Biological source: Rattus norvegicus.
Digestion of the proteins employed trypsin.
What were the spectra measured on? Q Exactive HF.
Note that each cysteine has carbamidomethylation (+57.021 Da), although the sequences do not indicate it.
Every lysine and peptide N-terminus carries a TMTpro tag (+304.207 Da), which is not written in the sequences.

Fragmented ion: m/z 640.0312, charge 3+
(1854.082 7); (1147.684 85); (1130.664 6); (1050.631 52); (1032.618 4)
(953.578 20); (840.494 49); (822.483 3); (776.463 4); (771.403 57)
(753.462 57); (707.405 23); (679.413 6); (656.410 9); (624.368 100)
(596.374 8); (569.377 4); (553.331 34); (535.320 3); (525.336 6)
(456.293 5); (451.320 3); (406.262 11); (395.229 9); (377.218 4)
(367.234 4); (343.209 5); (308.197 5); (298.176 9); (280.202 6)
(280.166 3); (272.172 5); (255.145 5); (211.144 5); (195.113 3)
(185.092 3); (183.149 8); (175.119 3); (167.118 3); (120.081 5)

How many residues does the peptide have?
15 residues.

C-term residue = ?
R (arginine).

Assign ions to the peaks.
  120.081 imm F
  167.118 internal PP-CO
  175.119 y1
  183.149 internal PL-CO
  185.092 internal SP
  195.113 internal PP
  211.144 internal PL
  255.145 y2-NH3
  272.172 y2
  280.166 internal PLS-H2O
  298.176 internal PLS
  308.197 internal PPL
  343.209 y3
  395.229 internal PPLS
  406.262 b1
  456.293 y4
  525.336 a2
  535.320 b2-H2O
  553.331 b2
  569.377 y5
  596.374 a3
  624.368 b3
  656.410 y6
  707.405 b4-CH4SO
  753.462 y7
  771.403 b4
  822.483 y8-H2O
  840.494 y8
  953.578 y9
  1032.618 y10-H2O
  1050.631 y10
  1130.664 y11-NH3
  1147.684 y11

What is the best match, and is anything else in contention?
{"TFAM[+15.9949]PPLSPSLIAPR": "99%"}

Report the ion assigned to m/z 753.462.
Assignment for m/z 753.462: y7, i.e. the last 7 residues (PSLIAPR), charge 1+.

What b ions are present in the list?
b1, b2, b3 and b4.

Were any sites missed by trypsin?
Missed cleavages: none.